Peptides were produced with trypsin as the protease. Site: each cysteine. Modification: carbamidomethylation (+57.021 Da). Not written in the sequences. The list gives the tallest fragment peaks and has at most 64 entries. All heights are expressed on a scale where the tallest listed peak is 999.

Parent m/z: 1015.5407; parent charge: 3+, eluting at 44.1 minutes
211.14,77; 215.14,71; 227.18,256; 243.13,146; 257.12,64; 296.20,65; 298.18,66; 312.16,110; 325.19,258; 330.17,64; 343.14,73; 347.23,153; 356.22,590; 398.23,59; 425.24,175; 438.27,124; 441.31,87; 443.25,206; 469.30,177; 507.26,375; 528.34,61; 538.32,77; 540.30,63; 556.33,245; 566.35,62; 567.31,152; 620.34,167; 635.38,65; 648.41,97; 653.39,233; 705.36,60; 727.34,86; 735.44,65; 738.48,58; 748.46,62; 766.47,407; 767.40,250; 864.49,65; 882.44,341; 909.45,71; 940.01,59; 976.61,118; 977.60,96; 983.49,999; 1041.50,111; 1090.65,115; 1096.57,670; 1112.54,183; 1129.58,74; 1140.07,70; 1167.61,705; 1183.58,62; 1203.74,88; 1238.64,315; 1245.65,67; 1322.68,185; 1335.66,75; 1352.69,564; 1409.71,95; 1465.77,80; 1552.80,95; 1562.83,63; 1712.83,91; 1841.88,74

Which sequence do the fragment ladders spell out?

Precursor at m/z 1015.5407 and 3+, hence neutral mass 3043.600 Da.

y series, C-terminal end first, starting from the mass of water plus a proton (19.018):
y? 347.23: +328.21 = a gap (residues unknown)
y? 507.26: +160.03 = C(+57.02)
y? 620.34: +113.08 = L/I
y? 882.44: +262.10 = a gap, perhaps D + F, or M + M
y? 983.49: +101.05 = T
y? 1096.57: +113.08 = L/I
y? 1167.61: +71.04 = A
y? 1238.64: +71.03 = A
y? 1352.69: +114.05 = N
y? 1465.77: +113.08 = L/I
y? 1552.80: +87.03 = S
y? 1712.83: +160.03 = C(+57.02)
y? 1841.88: +129.05 = E
Difference between MH+ and the last y ion: 1202.73 = a gap (residues unknown)

b series from the N-terminal end, starting value H+ (1.007):
b2 227.18: +226.17 = maybe L/I + L/I
b3 356.22: +129.04 = E
b4 469.30: +113.08 = L/I
b5 556.33: +87.03 = S
b6 653.39: +97.06 = P
b7 766.47: +113.08 = L/I
b9 976.61: +210.14 = a gap, perhaps L/I + P
b10 1090.65: +114.04 = N
b11 1203.74: +113.09 = L/I

Partial sequence: [226.17]ELSPL[210.14]NLECSLNAALT[262.10]LC[328.21]. L is written for L/I.

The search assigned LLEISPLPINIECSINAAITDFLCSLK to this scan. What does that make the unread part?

LL accounts for the 226.17 gap (calc. 226.168).
PI accounts for the 210.14 gap (calc. 210.137).
DF accounts for the 262.10 gap (calc. 262.095).
SLK accounts for the 328.21 gap (calc. 328.211).
The peptide's calculated mass is 3043.597 Da.

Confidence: firm
Marked peaks:
mz,ion
347.23,y_3+
507.26,y_4+
620.34,y_5+
882.44,y_7+
983.49,y_8+
1096.57,y_9+
1167.61,y_10+
1238.64,y_11+
1352.69,y_12+
1465.77,y_13+
1552.80,y_14+
1712.83,y_15+
1841.88,y_16+
1140.07,y_20++
1409.71,y_25++
227.18,b_2+
356.22,b_3+
469.30,b_4+
556.33,b_5+
653.39,b_6+
766.47,b_7+
976.61,b_9+
1090.65,b_10+
1203.74,b_11+
1335.66,y_12-NH3+
538.32,b_5-H2O+
635.38,b_6-H2O+
748.46,b_7-H2O+
441.31,a_4+
528.34,a_5+
738.48,a_7+
211.14,int(PL)
215.14,int(IT)
243.13,int(LE)
257.12,int(NAA)
298.18,int(ISP)
312.16,int(EIS-H2O)
325.19,int(PIN)
330.17,int(EIS)
438.27,int(LPIN)
443.25,int(LEIS)
567.31,int(PINIE)
648.41,int(PLPINI)
727.34,int(PINIEC)